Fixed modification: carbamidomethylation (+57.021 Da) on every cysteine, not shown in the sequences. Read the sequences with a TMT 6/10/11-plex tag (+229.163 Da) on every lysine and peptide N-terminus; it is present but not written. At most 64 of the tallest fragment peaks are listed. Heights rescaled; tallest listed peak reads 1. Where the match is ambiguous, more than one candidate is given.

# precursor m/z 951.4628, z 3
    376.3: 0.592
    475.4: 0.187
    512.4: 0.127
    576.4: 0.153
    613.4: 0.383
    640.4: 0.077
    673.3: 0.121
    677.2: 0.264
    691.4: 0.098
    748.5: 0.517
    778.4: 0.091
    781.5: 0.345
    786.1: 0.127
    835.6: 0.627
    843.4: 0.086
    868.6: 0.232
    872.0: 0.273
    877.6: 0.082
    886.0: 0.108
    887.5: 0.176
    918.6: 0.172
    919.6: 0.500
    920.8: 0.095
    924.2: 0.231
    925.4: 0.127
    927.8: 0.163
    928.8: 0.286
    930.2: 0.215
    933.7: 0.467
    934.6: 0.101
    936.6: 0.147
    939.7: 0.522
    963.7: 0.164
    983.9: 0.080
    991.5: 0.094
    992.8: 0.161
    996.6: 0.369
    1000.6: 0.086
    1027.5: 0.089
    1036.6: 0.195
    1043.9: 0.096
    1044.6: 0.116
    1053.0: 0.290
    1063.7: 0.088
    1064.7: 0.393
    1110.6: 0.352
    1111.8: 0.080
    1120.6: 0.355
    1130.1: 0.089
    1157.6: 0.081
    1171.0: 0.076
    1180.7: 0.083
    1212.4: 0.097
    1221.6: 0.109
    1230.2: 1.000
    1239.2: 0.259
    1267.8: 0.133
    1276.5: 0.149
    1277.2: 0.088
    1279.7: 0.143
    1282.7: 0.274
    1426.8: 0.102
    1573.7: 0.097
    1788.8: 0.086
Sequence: APNTPASGANGDGSM(+15.99)SQTQSGS(+27.99)TVK
Certainty: 0.80
Alternatives: APNTPASGANGDGSM(+15.99)SQTQSGST(+27.99)VK (0.05)
Localization is not certain.
Organism: Achromobacter lyticus
Measured neutral mass: 2851.367 Da
Ion assignments (best match):
m/z 376.3: y1
m/z 475.4: y2
m/z 576.4: y3
m/z 691.4: y4
m/z 748.5: y5
m/z 835.6: y6
m/z 963.7: y7
m/z 1064.7: y8
m/z 1279.7: y10
m/z 640.4: y10 2+
m/z 786.1: y13 2+
m/z 843.4: y14 2+
m/z 872.0: y15 2+
m/z 1036.6: y19 2+
m/z 1120.6: y21 2+
m/z 1171.0: y22 2+
m/z 1276.5: y24 2+
m/z 512.4: b3
m/z 613.4: b4
m/z 781.5: b6
m/z 868.6: b7
m/z 996.6: b9
m/z 1110.6: b10
m/z 1282.7: b12
m/z 1573.7: b15
m/z 1788.8: b17
m/z 1053.0: b20 2+
m/z 1239.2: b24 2+
m/z 1027.5: y19-H2O 2+
m/z 1267.8: y24-H2O 2+
m/z 778.4: b15-H2O 2+
m/z 886.0: b17-H2O 2+
m/z 936.6: b18-H2O 2+
m/z 1000.6: b19-H2O 2+
m/z 1130.1: b22-H2O 2+
m/z 1180.7: b23-H2O 2+
m/z 1230.2: b24-H2O 2+
m/z 1426.8: y11 or b14
m/z 1111.8: b10 isotope

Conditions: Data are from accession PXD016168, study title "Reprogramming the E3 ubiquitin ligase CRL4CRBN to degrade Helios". The sample analysed here came from Homo sapiens. Proteins were subjected to digestion with trypsin. Tandem mass spectra were obtained on Orbitrap Fusion Lumos by means of CID fragmentation. Fragment m/z values are accurate only to about 0.5.